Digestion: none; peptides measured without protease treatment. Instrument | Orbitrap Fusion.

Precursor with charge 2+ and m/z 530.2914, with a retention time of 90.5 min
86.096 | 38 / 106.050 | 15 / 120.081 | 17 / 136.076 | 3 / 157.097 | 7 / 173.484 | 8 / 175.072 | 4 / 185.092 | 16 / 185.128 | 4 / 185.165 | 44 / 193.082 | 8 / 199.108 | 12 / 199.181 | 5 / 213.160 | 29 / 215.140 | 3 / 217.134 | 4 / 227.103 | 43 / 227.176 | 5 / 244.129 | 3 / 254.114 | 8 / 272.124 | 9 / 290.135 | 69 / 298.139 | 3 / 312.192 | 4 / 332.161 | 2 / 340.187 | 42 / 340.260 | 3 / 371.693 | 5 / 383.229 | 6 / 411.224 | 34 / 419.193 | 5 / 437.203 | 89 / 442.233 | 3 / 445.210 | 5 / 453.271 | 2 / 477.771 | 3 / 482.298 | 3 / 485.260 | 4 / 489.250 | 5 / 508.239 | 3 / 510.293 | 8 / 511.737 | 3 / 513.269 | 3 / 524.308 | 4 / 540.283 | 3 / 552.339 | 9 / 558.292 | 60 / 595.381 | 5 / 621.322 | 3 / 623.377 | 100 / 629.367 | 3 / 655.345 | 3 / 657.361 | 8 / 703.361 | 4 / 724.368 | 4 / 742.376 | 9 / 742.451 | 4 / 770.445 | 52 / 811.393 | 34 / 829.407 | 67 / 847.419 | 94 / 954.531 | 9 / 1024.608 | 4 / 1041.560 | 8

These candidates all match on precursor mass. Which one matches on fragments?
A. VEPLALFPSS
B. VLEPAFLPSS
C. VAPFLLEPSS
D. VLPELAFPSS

D.

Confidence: 99%
Fragment assignments:
86.096 imm(L/I)
106.050 y1
120.081 imm(F)
157.097 internal-PS-CO
175.072 y2-H2O
185.092 internal-PS
185.128 internal-LA
185.165 a2
193.082 y2
199.108 internal-PE-CO
213.160 b2
227.103 internal-PE
272.124 y3-H2O
290.135 y3
332.161 internal-FPS
340.187 internal-LPE
411.224 internal-PELA
419.193 y4-H2O
437.203 y4
453.271 internal-LPEL
508.239 y5
552.339 b5
558.292 internal-PELAF
595.381 a6
621.322 y6
623.377 b6
655.345 internal-PELAFP
742.451 a7
770.445 b7
829.407 y8-H2O
847.419 y8
954.531 b9